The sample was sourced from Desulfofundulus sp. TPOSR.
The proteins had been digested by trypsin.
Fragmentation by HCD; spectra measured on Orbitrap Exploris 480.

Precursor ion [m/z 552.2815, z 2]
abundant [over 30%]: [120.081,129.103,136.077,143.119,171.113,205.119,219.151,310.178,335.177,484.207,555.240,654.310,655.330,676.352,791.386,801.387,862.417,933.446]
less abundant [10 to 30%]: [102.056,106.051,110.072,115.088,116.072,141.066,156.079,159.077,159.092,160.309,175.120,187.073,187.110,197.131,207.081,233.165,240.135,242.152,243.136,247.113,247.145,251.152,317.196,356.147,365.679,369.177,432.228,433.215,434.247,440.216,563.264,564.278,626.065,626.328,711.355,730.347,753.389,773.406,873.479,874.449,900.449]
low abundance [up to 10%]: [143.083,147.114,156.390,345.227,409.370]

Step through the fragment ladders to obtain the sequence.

For precursor m/z 552.2815 and charge 2+: neutral mass 1102.548 Da.

y series read C-terminus first; origin at water plus a proton (19.018):
y1 175.120: +156.102 = R
y3 317.196: +142.076 = possibly A + A
y4 432.228: +115.032 = D
y5 563.264: +131.036 = M
y6 676.352: +113.088 = L/I
y7 791.386: +115.034 = D
y8 862.417: +71.031 = A
y9 933.446: +71.029 = A
From the last y ion to the intact peptide (MH+): 170.11 = tentatively A + V, or G + L/I, order unknown

b series, N-terminal end first, starting from the mass of a proton (1.007):
b2 171.113: +170.106 = tentatively A + V, or G + L/I, order unknown
b3 242.152: +71.039 = A

That gives <170.106>AADLMD<142.076>R; these steps do not settle the rest. I and L are not distinguished.

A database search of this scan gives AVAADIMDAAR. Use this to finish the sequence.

170.106 = AV (calculated 170.106)
142.076 = AA (calculated 142.074)
Whole peptide: calculated 1102.544 Da, measured 1102.548.

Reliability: near certain
Annotation: 175.120: y1, 317.196: y3, 432.228: y4, 563.264: y5, 676.352: y6, 791.386: y7, 862.417: y8, 933.446: y9, 171.113: b2, 242.152: b3, 143.119: a2